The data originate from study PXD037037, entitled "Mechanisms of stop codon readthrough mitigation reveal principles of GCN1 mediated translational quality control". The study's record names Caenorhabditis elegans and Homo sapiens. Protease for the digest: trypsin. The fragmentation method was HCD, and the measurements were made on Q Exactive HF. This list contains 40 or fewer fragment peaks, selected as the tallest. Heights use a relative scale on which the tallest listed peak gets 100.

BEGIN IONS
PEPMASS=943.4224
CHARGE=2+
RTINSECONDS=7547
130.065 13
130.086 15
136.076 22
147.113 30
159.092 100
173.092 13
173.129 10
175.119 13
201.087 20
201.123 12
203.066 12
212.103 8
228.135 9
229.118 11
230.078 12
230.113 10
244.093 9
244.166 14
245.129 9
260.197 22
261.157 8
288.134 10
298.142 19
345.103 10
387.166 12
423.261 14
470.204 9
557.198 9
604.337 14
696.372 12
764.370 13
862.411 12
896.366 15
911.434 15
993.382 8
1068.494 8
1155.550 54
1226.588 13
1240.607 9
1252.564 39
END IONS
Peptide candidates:
1. DSLNDDAPFFC(+57.02)SQEIK (very strong)
Calculated monoisotopic mass: 1884.8200 Da | Share of listed intensity explained: 33% | Cleavages seen: 8 of 15 | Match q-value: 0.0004 | From protein: TEP1-F (tep-1, Q7YTU0) | Order not shown by the fragments: D1-S2, L3-D6, P8-F9, S12-E14
Explained peaks: 130.086 (y1-NH3) | 147.113 (y1) | 203.066 (b2) | 260.197 (y2) | 298.142 (b3-H2O) | 345.103 (internal NDD) | 604.337 (y5) | 764.370 (y6) | 911.434 (y7) | 1155.550 (y9) | 1226.588 (y10)